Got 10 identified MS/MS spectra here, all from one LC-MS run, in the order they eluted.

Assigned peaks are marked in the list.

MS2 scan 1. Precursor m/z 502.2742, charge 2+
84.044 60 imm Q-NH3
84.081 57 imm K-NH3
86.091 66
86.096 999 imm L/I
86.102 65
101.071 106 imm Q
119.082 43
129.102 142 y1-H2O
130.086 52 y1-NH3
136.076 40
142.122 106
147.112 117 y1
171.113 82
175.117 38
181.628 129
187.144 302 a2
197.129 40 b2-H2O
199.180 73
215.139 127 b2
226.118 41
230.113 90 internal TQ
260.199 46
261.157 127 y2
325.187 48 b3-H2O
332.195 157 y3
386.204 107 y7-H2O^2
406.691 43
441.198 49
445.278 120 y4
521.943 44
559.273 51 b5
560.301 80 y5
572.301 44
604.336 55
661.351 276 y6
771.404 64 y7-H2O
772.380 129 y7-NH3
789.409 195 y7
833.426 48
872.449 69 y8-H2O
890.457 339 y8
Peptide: ITQTDLANK
Chance of being right: 99%
Other possibilities: none
Mods: none; Bonds covered: 8 of 8; From protein: Protein TIC 214 (TIC214, P56785)

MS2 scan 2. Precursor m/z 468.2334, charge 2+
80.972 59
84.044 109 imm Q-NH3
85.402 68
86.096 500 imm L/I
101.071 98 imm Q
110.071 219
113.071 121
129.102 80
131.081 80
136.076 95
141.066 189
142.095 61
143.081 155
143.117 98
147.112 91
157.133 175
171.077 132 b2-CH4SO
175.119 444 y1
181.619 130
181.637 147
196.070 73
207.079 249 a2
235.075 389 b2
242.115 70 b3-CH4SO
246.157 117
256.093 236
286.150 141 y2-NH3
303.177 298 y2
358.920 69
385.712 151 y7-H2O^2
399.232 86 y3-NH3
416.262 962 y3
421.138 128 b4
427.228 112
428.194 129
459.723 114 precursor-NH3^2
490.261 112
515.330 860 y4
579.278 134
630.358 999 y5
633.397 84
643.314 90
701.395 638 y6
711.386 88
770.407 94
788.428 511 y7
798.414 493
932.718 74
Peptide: M[Oxidation]SADVLQR
Chance of being right: 99%
Other possibilities: none
Mods: oxidation on M1; Bonds covered: 7 of 7

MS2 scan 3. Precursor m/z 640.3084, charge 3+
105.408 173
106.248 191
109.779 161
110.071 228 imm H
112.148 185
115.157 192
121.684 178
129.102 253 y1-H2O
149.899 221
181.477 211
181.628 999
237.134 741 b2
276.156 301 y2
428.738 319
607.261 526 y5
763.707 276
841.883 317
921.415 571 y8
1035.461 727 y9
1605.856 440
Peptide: VHGFKDTVNSNLSDEEK
Chance of being right: 90%
Other possibilities: none
Mods: none; Bonds covered: 5 of 16

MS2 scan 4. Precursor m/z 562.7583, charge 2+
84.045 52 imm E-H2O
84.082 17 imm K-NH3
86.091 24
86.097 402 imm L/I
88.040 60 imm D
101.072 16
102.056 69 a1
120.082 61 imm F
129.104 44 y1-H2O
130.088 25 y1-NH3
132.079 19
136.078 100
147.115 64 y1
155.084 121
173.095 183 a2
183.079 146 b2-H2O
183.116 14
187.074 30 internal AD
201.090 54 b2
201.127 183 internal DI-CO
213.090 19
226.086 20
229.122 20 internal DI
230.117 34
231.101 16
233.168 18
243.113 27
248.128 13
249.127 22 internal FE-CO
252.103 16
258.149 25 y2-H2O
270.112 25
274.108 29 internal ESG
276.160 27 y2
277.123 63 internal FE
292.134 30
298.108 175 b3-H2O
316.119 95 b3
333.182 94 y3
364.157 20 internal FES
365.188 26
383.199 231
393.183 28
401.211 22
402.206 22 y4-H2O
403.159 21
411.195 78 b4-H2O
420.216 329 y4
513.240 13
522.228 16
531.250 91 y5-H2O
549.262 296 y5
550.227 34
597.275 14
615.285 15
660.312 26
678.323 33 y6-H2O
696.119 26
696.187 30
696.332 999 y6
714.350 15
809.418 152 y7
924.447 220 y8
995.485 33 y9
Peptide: EADIFESGEK
Chance of being right: 99%
Other possibilities: none
Mods: none; Bonds covered: 9 of 9

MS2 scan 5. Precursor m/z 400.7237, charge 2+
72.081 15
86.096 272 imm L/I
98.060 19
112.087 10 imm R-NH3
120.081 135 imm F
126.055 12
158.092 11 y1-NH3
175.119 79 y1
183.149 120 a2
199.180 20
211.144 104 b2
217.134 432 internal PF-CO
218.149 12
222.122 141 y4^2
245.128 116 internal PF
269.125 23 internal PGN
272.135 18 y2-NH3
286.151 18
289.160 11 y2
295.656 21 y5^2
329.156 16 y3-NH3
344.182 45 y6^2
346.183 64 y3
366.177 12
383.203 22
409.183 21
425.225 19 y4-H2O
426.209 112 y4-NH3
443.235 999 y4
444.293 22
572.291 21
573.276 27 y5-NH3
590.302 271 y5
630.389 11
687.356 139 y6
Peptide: LPFPGNR
Chance of being right: 99%
Other possibilities: none
Mods: none; Bonds covered: 6 of 6; From protein: Probable plastid-lipid-associated protein 3, chloroplastic (PAP3, O82291)

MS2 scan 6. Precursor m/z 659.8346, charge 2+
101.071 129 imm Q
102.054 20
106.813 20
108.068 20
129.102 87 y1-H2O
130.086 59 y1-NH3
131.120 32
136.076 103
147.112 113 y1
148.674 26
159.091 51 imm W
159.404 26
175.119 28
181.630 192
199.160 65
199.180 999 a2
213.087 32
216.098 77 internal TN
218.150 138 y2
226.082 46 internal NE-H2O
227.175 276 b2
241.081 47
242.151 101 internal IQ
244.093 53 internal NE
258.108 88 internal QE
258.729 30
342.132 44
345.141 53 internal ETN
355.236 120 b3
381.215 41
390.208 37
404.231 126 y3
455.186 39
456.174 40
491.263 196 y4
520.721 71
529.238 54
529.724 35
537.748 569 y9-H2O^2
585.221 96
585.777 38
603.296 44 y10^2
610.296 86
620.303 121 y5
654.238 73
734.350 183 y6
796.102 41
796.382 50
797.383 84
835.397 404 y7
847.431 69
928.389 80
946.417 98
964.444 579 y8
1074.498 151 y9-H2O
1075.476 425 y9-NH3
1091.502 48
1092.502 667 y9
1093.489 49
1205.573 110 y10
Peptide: IIQETNESWAK
Chance of being right: 99%
Other possibilities: none
Mods: none; Bonds covered: 10 of 10

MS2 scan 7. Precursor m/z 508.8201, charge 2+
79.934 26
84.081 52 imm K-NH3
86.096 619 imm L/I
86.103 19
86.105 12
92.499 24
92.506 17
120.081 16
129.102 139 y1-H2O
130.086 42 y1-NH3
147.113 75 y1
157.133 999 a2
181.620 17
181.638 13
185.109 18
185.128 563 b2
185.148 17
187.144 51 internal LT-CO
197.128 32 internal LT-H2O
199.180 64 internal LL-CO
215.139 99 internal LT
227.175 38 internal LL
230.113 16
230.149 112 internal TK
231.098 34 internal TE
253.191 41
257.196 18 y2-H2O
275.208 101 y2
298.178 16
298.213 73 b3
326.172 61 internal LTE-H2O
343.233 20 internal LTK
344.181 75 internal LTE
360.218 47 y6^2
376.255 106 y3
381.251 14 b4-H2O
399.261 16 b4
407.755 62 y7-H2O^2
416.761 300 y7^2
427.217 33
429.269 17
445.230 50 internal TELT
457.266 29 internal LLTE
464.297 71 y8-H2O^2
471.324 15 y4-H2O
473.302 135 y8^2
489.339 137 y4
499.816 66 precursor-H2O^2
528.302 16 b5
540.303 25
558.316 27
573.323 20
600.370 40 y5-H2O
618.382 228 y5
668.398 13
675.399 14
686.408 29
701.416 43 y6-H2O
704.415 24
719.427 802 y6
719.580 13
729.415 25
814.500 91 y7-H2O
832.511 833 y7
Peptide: ALLTELTKK
Chance of being right: 99%
Other possibilities: none
Mods: none; Bonds covered: 8 of 8; From protein: Cysteine-rich repeat secretory protein 38 (CRRSP38, Q9LRJ9)

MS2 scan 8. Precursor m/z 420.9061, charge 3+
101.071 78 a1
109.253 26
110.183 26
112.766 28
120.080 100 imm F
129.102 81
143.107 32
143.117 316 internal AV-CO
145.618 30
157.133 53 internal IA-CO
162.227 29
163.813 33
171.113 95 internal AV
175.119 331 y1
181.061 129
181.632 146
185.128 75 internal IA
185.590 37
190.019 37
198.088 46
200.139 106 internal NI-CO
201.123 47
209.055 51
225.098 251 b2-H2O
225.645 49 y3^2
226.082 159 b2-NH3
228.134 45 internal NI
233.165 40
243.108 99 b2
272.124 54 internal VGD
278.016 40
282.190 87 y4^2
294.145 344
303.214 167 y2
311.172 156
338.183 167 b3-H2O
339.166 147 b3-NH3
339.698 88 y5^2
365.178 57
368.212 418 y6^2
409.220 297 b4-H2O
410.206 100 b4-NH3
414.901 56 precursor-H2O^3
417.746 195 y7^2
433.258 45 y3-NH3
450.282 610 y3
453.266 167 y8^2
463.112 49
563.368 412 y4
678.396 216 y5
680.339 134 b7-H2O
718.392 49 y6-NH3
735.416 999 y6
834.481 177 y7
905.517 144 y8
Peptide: QNIAVGDIFKR
Chance of being right: 99%
Other possibilities: none
Mods: none; Bonds covered: 9 of 10

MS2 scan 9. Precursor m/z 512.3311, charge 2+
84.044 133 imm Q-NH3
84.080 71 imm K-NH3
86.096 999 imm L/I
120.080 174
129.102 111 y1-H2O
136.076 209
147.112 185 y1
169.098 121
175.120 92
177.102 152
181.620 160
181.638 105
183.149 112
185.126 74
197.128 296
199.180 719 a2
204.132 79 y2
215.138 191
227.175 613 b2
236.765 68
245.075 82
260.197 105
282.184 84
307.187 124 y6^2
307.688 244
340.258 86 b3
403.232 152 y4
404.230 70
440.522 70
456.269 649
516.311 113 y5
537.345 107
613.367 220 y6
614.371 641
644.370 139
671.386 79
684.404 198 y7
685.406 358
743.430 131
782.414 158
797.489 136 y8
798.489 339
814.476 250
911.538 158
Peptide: LLIAPIAQGK
Chance of being right: 99%
Other possibilities: none
Mods: none; Bonds covered: 7 of 9

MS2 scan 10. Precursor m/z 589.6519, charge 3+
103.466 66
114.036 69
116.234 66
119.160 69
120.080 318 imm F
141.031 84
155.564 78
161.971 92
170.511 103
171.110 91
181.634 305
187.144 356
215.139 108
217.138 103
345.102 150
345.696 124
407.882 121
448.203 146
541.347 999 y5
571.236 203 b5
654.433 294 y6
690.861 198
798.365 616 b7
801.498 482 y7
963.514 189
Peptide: TPQEDINPAFIGLVPR
Chance of being right: 90%
Other possibilities: none
Mods: none; Bonds covered: 5 of 15

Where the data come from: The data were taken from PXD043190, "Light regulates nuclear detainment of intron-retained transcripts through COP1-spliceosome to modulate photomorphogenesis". The sample is from Arabidopsis thaliana. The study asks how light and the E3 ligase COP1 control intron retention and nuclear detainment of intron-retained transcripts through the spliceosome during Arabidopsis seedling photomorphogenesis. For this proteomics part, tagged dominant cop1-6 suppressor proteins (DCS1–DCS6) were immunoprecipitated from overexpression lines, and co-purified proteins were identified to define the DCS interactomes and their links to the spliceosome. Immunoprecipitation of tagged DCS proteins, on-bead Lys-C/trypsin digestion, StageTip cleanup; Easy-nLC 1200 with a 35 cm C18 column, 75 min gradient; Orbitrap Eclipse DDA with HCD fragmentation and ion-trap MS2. The sample: genotype: DCS1 overexpression (YFP tag); treatment: immunoprecipitation bait DCS1 (YFP tag). Proteins were proteolysed with trypsin. Fragmented by HCD.